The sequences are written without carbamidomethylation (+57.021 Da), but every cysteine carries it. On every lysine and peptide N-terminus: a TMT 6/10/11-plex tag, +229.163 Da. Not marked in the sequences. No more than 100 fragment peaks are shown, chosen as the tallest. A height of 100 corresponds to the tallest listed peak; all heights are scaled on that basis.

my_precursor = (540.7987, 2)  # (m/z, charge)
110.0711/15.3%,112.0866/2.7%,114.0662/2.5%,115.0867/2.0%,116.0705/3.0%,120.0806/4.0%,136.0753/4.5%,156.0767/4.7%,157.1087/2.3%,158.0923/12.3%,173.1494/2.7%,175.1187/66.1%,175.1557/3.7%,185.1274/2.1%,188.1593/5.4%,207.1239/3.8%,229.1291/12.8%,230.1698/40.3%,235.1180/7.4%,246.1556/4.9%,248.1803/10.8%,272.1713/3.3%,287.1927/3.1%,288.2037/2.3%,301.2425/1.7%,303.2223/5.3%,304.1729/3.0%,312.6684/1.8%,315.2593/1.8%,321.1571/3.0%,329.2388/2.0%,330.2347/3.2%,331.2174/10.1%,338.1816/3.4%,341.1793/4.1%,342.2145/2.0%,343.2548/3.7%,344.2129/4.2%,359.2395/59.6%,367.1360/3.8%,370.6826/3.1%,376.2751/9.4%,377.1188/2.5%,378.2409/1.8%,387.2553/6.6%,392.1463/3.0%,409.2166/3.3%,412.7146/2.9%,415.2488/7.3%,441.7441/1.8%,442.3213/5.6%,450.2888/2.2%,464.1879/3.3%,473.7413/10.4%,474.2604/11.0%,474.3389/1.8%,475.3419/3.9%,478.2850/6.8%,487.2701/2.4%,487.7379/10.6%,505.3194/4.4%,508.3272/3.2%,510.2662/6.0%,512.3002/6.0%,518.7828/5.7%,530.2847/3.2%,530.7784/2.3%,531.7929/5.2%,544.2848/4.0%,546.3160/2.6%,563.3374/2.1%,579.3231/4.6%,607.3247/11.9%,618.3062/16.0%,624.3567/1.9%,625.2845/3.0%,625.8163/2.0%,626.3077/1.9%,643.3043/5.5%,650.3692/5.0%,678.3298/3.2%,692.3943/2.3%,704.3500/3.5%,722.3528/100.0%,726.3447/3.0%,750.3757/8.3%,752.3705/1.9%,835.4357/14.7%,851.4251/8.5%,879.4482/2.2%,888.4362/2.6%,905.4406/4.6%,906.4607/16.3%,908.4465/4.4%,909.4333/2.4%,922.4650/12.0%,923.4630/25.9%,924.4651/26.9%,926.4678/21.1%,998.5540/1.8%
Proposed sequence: TFEDIAR (prob. 99%)
Elemental formula: C45[13C]4H78N11[15N]O15
Calculated mass: 1079.5814 Da
Share of listed intensity explained: 49%
Bond coverage: 6 of 6
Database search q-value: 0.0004
Protein: Solute carrier family 2, facilitated glucose transporter member 3 (Slc2a3, P32037)
Taxon: Mus musculus
Precursor neutral mass: 1079.583 Da
Annotation: 112.0866 R-NH3 immonium, 120.0806 F immonium, 157.1087 y1-H2O+, 158.0923 y1-NH3+, 175.1187 y1+, 185.1274 int(IA), 229.1291 y2-NH3+, 230.1698 tag ion, 246.1556 y2+, 303.2223 a1+, 331.2174 b1+, 342.2145 y3-NH3+, 359.2395 y3+, 392.1463 int(FED), 450.2888 a2+, 474.2604 y4+, 478.2850 b2+, 531.7929 precursor-H2O++, 607.3247 b3+, 704.3500 b4-H2O+, 722.3528 b4+, 750.3757 y6+, 835.4357 b5+

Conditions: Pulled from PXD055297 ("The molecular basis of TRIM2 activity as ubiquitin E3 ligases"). Organisms in this study: Homo sapiens and Mus musculus. The sample: method: TMT isobaric labelling, high pH reversed-phase fractionation, nanoLC-MS/MS DDA; fraction: fraction 11. Cleaved with trypsin. The fragments were produced by HCD.